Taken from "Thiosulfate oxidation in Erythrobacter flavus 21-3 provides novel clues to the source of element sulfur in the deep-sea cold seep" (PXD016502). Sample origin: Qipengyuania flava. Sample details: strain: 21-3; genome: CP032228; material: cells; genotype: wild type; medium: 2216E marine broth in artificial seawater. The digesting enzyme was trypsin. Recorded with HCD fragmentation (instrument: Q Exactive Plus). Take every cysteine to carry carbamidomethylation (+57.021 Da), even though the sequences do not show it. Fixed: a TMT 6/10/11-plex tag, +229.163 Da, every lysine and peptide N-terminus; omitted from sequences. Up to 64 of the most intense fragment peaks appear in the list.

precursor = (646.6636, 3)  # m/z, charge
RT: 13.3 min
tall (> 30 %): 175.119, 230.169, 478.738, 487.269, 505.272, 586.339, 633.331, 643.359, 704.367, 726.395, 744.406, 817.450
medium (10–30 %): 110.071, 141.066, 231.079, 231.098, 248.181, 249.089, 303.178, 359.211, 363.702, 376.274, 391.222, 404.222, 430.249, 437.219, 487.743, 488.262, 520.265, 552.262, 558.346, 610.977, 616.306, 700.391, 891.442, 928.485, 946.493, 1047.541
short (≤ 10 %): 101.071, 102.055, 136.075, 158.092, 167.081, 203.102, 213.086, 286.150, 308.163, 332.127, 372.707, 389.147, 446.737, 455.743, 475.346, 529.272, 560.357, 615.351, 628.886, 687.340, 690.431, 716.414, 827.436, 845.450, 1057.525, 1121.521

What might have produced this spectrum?
EAGVGTM[+15.9949]TELAQTTQR (prob. 0.99)

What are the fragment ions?
704.367 -> y6, 817.450 -> y7, 586.339 -> b4, 643.359 -> b5, 744.406 -> b6, 633.331 -> y5, 726.395 -> b6-H2O, 487.269 -> b3, 505.272 -> y4, 230.169 -> whole tag, 175.119 -> y1, 1047.541 -> y9, 946.493 -> y8, 404.222 -> y3, 558.346 -> a4, 231.079 -> internal TM[+15.9949]-H2O, 359.211 -> b1, 891.442 -> b7, 303.178 -> y2, 616.306 -> y5-NH3, 231.098 -> internal TE, 928.485 -> y8-H2O, 430.249 -> b2, 249.089 -> internal TM[+15.9949], 687.340 -> y6-NH3, 286.150 -> y2-NH3, 716.414 -> a6, 308.163 -> y5-H2O^2, 102.055 -> E immonium, 158.092 -> y1-NH3, 101.071 -> Q immonium, 213.086 -> internal TE-H2O, 203.102 -> internal TT

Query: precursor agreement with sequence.
Taking 646.6648 as the calculated m/z, the error equals -1.9 ppm.

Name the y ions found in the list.
y1, y2, y3, y4, y5, y6, y7, y8 and y9.

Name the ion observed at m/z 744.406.
The annotation at m/z 744.406 is b6, which stands for the first 6 residues (EAGVGT), charge 1+.

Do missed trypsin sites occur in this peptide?
No missed cleavages.